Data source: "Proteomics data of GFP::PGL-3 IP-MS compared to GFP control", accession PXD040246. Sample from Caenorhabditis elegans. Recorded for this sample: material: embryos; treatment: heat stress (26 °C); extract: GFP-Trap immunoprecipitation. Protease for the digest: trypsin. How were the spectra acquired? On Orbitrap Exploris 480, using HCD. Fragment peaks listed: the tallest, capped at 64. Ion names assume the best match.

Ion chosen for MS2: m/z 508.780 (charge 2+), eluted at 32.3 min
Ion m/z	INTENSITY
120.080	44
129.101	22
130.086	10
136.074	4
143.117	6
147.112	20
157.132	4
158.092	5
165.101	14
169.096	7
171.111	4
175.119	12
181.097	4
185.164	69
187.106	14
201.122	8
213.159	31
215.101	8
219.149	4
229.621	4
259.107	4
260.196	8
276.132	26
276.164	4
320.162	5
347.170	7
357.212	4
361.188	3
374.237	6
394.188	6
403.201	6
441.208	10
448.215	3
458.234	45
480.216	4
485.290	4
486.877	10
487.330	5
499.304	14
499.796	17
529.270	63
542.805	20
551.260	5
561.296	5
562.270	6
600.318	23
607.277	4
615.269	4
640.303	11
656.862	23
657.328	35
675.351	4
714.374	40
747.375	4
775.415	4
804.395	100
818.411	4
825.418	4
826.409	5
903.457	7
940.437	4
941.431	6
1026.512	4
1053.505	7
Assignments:
804.395 → y7
185.164 → a2
529.270 → y5
458.234 → y4
120.080 → imm(F)
657.328 → y6
213.159 → b2
276.132 → FQ internal
175.119 → y1
640.303 → y6-NH3
441.208 → y4-NH3
903.457 → y8
169.096 → AP internal
347.170 → FQA internal
394.188 → y7-NH3++
158.092 → y1-NH3
320.162 → y6-H2O++
825.418 → b8-NH3
229.621 → y4++
Peptide: LVFQAPGER
Estimated probability: 0.99
Modified residues: none; Elemental formula: C46H73N13O13; Theoretical neutral mass: 1015.5451 Da; Bond coverage: 6 of 8; Neutral mass: 1015.545 Da; Order taken from the database: P6-E8